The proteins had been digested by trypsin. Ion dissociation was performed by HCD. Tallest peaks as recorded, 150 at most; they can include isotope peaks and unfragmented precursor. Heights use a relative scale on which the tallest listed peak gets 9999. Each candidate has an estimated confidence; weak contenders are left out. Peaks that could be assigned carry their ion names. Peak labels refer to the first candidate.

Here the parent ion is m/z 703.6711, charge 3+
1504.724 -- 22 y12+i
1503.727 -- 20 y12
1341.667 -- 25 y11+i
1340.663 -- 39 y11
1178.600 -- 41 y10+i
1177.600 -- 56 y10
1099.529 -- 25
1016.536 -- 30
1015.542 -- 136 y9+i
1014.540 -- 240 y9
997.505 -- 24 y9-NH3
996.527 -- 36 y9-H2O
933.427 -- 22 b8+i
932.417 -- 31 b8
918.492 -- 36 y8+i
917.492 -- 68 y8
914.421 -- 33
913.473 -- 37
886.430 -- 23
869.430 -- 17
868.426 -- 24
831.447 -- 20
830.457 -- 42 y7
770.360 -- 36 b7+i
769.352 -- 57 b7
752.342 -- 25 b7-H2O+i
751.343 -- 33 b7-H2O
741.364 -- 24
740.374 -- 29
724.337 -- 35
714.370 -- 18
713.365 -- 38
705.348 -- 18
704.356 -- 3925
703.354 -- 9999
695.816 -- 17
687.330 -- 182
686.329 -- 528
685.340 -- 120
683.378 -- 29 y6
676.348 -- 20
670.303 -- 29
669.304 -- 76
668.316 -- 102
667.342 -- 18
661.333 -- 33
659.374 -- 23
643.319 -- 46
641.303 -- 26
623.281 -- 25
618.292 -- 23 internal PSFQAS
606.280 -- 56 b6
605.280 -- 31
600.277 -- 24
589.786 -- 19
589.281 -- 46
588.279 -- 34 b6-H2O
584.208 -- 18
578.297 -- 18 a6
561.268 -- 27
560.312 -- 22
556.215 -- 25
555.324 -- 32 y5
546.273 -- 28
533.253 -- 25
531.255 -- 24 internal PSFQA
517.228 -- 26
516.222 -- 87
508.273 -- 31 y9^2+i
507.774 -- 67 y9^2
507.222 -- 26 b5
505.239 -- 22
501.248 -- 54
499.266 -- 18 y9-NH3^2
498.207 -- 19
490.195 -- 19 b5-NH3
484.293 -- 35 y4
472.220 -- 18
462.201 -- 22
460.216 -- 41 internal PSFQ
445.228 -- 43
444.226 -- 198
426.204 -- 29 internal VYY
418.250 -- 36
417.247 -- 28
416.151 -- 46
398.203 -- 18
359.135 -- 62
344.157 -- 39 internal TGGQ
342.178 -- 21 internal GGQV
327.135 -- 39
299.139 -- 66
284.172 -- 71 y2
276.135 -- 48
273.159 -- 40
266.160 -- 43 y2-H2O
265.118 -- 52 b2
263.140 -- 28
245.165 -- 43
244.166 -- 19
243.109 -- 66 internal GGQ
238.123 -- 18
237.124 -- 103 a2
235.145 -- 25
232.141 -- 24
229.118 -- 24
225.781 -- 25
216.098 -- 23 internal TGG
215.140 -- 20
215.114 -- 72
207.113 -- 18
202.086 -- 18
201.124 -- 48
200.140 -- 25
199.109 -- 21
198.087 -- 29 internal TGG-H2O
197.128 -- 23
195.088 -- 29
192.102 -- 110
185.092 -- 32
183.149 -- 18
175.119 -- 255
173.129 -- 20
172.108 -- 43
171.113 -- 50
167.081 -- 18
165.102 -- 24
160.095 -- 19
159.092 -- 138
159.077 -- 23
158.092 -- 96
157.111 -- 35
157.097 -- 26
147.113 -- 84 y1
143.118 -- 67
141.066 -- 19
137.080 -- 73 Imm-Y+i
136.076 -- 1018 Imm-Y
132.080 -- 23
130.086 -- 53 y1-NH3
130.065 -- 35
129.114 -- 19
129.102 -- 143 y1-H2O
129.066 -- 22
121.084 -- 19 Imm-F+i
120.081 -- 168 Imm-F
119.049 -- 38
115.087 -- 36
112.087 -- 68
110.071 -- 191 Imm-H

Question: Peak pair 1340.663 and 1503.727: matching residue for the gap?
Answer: They sit 163.064 apart, and that matches tyrosine (Y) (residue mass 163.063).

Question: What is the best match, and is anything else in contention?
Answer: YTGGQVYYYPSFQASIHK (99%)